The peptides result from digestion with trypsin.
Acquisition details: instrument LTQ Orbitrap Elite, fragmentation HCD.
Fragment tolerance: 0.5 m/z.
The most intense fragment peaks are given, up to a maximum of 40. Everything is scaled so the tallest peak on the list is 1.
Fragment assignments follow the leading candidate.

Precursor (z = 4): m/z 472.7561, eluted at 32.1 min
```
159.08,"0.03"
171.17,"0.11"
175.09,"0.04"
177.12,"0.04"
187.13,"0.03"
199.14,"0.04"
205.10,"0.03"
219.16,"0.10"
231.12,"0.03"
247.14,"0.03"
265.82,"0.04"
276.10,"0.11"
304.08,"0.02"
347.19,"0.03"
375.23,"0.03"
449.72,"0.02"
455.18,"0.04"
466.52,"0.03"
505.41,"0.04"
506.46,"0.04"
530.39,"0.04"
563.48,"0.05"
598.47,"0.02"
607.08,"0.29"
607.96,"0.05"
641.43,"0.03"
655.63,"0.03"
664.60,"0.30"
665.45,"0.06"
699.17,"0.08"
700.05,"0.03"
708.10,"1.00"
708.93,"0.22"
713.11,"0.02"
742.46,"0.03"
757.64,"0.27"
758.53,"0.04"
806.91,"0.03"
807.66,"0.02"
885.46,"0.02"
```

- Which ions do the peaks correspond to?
  y1+ 175.09 | b3+ 276.10 | b4+ 375.23 | y8++ 506.46 | y4+ 530.39 | y9++ 563.48 | y10++ 607.08 | y11++ 664.60 | y12++ 708.10 | y6+ 742.46 | y13++ 757.64 | y14++ 806.91

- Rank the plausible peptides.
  {"AGFVVSDSNLRPDNKLR": "99%"}